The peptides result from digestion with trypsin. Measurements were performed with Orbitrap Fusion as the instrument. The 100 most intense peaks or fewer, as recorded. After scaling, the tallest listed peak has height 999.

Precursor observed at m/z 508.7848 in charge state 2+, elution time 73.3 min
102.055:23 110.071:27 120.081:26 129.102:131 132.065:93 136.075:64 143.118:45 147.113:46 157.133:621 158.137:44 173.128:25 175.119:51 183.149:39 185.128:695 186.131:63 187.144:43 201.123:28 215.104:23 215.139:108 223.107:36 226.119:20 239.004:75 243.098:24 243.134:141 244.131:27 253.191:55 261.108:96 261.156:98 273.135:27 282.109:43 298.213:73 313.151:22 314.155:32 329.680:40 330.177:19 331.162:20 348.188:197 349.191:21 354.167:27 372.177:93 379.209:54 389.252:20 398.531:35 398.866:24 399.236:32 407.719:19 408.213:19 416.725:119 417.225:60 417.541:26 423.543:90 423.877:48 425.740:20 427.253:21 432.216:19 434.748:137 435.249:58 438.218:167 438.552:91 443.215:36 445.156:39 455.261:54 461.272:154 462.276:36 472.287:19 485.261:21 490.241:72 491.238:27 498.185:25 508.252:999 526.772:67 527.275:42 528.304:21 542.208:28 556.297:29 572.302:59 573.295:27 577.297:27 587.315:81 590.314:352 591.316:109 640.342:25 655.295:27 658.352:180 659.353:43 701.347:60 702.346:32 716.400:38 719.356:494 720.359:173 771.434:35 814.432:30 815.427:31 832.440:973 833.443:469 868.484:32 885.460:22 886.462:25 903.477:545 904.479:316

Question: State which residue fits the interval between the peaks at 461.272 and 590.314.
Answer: The peaks are 129.042 apart, matching glutamate (E) with residue mass 129.043.

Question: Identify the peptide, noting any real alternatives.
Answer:
1. IALEELSNK (prob. 99%)

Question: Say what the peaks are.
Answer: 147.113 [y1], 261.156 [y2], 348.188 [y3], 461.272 [y4], 590.314 [y5], 719.356 [y6], 832.440 [y7], 416.725 [y7++], 903.477 [y8], 185.128 [b2], 298.213 [b3], 427.253 [b4], 556.297 [b5], 129.102 [y1-H2O], 244.131 [y2-NH3], 330.177 [y3-H2O], 331.162 [y3-NH3], 572.302 [y5-H2O], 701.347 [y6-H2O], 814.432 [y7-H2O], 407.719 [y7-H2O++], 408.213 [y7-NH3++], 885.460 [y8-H2O], 157.133 [a2], 528.304 [a5], 173.128 [int(LS-CO)], 201.123 [int(LS)], 215.139 [int(LE-CO)], 243.134 [int(LE)], 354.167 [int(LEE-H2O)], 372.177 [int(LEE)], 443.215 [int(ALEE)], 485.261 [int(LEEL)], 102.055 [imm. E], 158.137 [a2 iso1], 186.131 [b2 iso1], 349.191 [y3 iso1], 417.225 [y7++ iso1], 462.276 [y4 iso1], 591.316 [y5 iso1], 702.346 [y6-H2O iso1], 720.359 [y6 iso1], 833.443 [y7 iso1], 886.462 [y8-H2O iso1], 904.479 [y8 iso1]